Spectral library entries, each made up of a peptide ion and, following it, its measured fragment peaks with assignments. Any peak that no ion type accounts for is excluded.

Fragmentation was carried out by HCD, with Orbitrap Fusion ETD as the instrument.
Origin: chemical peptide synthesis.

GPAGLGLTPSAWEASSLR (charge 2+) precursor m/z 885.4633
171.113 5 int GL
175.119 14 y1
226.118 9 b3
242.149 7 int AGL
255.145 17 a4
283.140 37 b4
339.200 5 int PAGL
368.230 22 a5
396.224 20 b5
425.250 6 a6
453.247 8 b6
533.308 5 y5
548.323 7 b7-H2O
552.280 5 y10++
649.368 6 b8-H2O
876.952 15 precursor-NH3++
1006.499 6 y9
1103.547 100 y10
1204.597 53 y11
1317.683 19 y12
1374.693 59 y13
1487.776 5 y14
Confidence: confident